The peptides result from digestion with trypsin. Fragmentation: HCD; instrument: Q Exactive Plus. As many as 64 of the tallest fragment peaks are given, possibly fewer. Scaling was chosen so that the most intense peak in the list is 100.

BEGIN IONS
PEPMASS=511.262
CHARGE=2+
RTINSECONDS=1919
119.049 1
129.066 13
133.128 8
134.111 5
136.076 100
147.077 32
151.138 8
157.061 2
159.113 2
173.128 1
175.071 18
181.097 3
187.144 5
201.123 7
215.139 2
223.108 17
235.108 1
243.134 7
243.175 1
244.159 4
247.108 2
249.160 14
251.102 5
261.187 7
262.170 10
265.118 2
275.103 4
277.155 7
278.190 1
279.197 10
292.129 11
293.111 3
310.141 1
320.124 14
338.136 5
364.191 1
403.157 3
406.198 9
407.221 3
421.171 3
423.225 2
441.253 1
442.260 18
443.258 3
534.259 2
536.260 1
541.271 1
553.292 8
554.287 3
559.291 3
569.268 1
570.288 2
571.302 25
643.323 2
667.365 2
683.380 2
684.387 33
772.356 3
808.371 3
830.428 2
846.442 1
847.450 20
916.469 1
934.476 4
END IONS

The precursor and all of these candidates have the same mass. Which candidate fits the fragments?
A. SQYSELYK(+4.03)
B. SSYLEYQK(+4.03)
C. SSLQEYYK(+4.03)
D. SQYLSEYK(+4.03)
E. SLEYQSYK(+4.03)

B.

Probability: 99%
Ion assignments: 136.076 [Y immonium]; 684.387 [y(5)]; 147.077 [a(2)]; 571.302 [y(4)]; 847.450 [y(6)]; 442.260 [y(3)]; 175.071 [b(2)]; 223.108 [int SY-CO]; 320.124 [b(3)-H2O]; 249.160 [int YL-CO]; 292.129 [int YQ]; 262.170 [y(2)-NH3]; 279.197 [y(2)]; 406.198 [int YLE]; 553.292 [y(4)-H2O]; 151.138 [y(1)]; 133.128 [y(1)-H2O]; 243.134 [int LE]; 277.155 [int YL]; 261.187 [y(2)-H2O]; 251.102 [int SY]; 134.111 [y(1)-NH3]; 338.136 [b(3)]; 934.476 [y(7)]; 421.171 [int EYQ]; 157.061 [b(2)-H2O]; 215.139 [int LE-CO]; 667.365 [y(5)-NH3]; 830.428 [y(6)-NH3]; 534.259 [int LEYQ]; 916.469 [y(7)-H2O]; 310.141 [a(3)]